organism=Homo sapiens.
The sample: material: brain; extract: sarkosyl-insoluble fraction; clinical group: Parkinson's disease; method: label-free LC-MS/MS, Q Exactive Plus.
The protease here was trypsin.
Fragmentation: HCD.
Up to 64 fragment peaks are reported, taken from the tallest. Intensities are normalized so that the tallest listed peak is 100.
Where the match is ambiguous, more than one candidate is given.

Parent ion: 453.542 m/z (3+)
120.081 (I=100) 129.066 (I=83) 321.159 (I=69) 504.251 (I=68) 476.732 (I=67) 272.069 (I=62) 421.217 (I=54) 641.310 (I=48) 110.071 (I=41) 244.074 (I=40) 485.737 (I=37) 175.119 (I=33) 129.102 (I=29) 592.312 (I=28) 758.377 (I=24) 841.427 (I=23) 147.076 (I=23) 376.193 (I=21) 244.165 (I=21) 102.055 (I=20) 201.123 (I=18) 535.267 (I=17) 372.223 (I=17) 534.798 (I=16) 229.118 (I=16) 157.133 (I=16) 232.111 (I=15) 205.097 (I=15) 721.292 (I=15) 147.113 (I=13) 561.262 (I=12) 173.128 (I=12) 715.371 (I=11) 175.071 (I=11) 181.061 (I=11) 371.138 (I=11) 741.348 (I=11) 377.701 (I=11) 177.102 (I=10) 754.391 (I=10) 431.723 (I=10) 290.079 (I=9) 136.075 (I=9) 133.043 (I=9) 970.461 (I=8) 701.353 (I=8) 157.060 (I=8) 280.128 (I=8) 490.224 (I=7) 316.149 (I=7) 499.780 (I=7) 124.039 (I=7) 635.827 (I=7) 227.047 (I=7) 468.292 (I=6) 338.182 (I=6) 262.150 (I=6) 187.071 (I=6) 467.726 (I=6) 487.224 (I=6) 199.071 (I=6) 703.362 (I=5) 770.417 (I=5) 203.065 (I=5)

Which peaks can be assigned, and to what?
y1 (175.119) | y2 (262.150) | y3 (376.193) | y4 (504.251) | y5 (641.310) | y5++ (321.159) | y6 (754.391) | y6++ (377.701) | y7 (841.427) | y7++ (421.217) | y8 (970.461) | y8++ (485.737) | y9++ (535.267) | b2 (290.079) | y4-NH3 (487.224) | y8-H2O++ (476.732) | b2-H2O (272.069) | b3-H2O (371.138) | a1 (102.055) | int. SL-CO (173.128) | int. SL (201.123) | int. VE (229.118) | int. VES (316.149) | int. SLH (338.182) | H immonium (110.071) | C(cam) immonium (133.043)

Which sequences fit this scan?
EC(cam)VESLHQNSR
Match probability: 99%